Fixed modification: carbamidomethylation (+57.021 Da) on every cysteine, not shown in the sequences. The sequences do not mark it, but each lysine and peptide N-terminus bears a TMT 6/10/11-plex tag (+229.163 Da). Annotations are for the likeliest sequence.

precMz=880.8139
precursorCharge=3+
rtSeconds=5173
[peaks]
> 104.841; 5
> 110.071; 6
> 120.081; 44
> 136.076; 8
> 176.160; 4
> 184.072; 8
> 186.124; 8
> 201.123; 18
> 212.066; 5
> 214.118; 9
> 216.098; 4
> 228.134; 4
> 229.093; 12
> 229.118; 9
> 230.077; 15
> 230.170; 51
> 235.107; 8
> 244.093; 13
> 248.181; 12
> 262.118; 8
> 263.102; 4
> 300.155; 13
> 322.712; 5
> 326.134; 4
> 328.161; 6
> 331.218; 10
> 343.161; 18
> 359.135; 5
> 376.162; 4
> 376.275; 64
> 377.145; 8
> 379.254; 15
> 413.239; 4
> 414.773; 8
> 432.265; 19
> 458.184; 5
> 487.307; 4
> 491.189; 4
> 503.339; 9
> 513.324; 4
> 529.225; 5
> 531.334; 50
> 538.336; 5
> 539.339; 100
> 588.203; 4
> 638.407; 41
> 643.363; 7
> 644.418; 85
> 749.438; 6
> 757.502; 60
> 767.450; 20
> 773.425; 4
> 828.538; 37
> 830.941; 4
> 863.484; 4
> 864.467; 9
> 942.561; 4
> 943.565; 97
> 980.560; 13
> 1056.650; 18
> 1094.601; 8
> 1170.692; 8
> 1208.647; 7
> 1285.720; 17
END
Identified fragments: 120.081: Imm-F, 136.076: Imm-Y, 186.124: int NV-CO, 201.123: int TV, 214.118: int NV, 216.098: int NE-CO, 228.134: int IN, 229.093: int NN, 229.118: int DI, 230.077: int ND, 230.170: tag ion, 235.107: int DF-CO, 244.093: int NE, 262.118: int FN, 263.102: int DF, 300.155: int LAD, 328.161: int NNV, 331.218: b1, 343.161: int DIN, 376.162: int FNN, 376.275: y1, 377.145: int NDF, 413.239: int LLAD, 432.265: b2, 491.189: int NDFN, 503.339: a3, 513.324: b3-H2O, 531.334: b3, 539.339: y2, 638.407: y3, 644.418: b4, 749.438: y4-H2O, 757.502: b5, 767.450: y4, 828.538: b6, 863.484: y5-H2O, 864.467: y5-NH3, 943.565: b7, 980.560: y6, 1056.650: b8, 1094.601: y7, 1170.692: b9, 1208.647: y8, 1285.720: b10
Putative peptide: TTVLLADINDFNNVNEVYK (0.99)
Bond coverage: 17 of 18
Protein: 2-iminobutanoate/2-iminopropanoate deaminase (RIDA, A0A669F645)
Species: Oreochromis niloticus
Observed mass: 2639.420 Da
Order not fixed by the main ion series: V14-N15

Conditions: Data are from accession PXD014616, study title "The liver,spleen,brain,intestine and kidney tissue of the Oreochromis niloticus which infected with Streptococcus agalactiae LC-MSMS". Species sampled: Oreochromis niloticus niloticus. The sample: fraction: 10. Protease for the digest: trypsin. The instrument was Q Exactive, and the fragmentation method was HCD.